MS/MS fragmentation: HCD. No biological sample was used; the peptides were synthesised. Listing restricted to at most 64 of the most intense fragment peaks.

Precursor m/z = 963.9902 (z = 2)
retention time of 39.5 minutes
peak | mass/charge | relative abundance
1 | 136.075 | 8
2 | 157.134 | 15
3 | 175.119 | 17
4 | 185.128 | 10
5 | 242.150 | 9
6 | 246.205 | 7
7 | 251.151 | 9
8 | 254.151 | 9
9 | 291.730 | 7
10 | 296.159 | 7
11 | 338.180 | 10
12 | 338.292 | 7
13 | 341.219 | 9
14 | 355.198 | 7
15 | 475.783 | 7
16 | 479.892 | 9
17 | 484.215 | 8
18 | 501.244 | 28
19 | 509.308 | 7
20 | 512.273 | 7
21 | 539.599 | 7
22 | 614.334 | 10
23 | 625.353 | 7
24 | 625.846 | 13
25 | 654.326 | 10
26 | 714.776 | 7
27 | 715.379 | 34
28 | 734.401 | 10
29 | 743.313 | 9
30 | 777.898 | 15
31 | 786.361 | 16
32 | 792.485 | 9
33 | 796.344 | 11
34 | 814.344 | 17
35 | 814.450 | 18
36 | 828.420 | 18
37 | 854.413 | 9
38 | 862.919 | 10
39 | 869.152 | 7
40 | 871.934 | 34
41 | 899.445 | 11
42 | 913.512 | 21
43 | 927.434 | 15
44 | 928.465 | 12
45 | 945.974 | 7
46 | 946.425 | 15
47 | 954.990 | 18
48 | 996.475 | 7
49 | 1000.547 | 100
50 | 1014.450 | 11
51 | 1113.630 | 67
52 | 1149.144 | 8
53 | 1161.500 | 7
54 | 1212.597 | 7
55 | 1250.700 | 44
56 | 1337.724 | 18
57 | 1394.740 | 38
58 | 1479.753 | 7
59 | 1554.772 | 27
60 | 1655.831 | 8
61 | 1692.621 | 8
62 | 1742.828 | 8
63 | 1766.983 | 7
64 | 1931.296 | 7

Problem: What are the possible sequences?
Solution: ALSTC[Carbamidomethyl]GSHLSVVTIYYR
Estimated confidence: 99%

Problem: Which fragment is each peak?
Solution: imm(Y) 136.08; a2 157.13; y1 175.12; b2 185.13; internal-HL 251.15; b3-H2O 254.15; y2 338.18; b4-H2O 355.20; y3-NH3 484.22; y3 501.24; y4 614.33; y10++ 625.85; y5 715.38; y13++ 777.90; a8 786.36; b8-H2O 796.34; b8 814.34; y6 814.45; y14++ 828.42; y15-H2O++ 862.92; y15++ 871.93; a9 899.45; y7 913.51; b9 927.43; y16++ 928.47; parent-H2O++ 954.99; b10-H2O 996.48; y8 1000.55; b10 1014.45; y9 1113.63; b12 1212.60; y10 1250.70; y11 1337.72; y12 1394.74; y13 1554.77; y14 1655.83; y15 1742.83